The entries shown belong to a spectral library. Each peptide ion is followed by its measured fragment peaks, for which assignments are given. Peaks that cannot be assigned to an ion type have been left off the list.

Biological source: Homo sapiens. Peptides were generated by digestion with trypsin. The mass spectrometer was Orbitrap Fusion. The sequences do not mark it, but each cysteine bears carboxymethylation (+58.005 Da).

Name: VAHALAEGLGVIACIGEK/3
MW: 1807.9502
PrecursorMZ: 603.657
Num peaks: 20
147.1130 5 y1
185.1274 4 AL internal
308.1711 6 b3
333.1756 13 y3
379.2078 9 b4
396.2008 6 y7^2
446.2593 10 y4
460.2527 11 b10^2
492.2917 13 b5
563.3272 7 b6
607.2728 31 y5
678.3118 93 y6
692.3714 15 b7
749.3940 47 b8
791.3957 100 y7
862.4777 15 b9
890.4681 10 y8
919.4977 76 b10
947.4838 51 y9
1018.5653 21 b11
Estimated confidence: 99%

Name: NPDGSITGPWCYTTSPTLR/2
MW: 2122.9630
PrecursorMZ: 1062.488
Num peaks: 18
309.1203 14 b3-H2O
453.1745 24 b5-H2O
454.1617 17 b5-NH3
471.1857 13 b5
486.3056 38 y4
566.2538 36 b6-H2O
567.2472 12 b6-NH3
573.3316 26 y5
584.2681 17 b6
674.3873 15 y6
775.4227 21 y7
938.4984 21 y8
1005.4631 17 y18^2
1005.9683 25 y18^2+i
1099.5077 17 y9
1382.6423 80 y11
1439.6520 97 y12
1540.7034 100 y13
Estimated confidence: 99%